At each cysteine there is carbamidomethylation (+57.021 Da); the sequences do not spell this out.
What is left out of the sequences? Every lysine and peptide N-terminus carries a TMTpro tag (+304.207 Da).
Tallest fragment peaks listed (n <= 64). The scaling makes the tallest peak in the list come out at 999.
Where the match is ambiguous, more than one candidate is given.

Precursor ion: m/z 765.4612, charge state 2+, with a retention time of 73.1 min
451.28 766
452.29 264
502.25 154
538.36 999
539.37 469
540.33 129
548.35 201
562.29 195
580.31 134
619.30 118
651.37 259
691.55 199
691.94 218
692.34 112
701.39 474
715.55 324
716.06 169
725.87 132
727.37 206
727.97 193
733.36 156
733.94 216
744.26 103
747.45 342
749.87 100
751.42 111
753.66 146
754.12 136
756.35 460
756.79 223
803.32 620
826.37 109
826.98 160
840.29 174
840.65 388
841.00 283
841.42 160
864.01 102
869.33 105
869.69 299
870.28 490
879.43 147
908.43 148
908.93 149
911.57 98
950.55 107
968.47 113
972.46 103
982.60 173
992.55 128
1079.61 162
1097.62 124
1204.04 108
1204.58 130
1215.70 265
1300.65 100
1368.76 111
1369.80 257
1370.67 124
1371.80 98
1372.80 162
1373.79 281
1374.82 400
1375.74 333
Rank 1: SAVQLFEK
Reliability: fairly confident, 85%
Other possibilities: QDAFLLSK (doubtful, 10%)
Elemental formula: C58[13C]14H118N12[15N]4O19 | Explained intensity: 24% | Cleavages seen: 5 of 7 | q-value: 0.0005 | Precursor neutral mass: 1528.908 Da | Order not shown by the fragments: S1-V3
Peak assignments (first sequence): y1 (451.28), b5 (803.32), parent-H2O++ (756.35), y4 (840.65), y1 M+1 (452.29), y3 (727.37), b3 (562.29), b7 (1079.61), y2 (580.31), y5 (968.47), b6 (950.55)

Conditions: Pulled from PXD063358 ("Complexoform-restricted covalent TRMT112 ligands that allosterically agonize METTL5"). This one is from Homo sapiens. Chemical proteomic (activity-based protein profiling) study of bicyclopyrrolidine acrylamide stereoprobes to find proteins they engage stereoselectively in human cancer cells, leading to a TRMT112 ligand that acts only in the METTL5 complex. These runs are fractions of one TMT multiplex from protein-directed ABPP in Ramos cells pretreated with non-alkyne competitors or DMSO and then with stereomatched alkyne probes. Sample details: strain: Ramos; material: cells; extract: streptavidin enrichment of probe-labelled proteins (protein-directed ABPP); method: TMT multiplex, MS3, Orbitrap; multiplexed conditions: DMSO or competitors FWG-1A, FWG-1B, FWG-2A, FWG-2B (50 µM, 3 h) followed by alkyne probes FWG-3A, FWG-3B, FWG-4A, FWG-4B (10 µM, 1 h); fraction: 08. Proteolysis: trypsin. Fragmentation method: CID. MS2 resolution: low (0.5 m/z tolerance).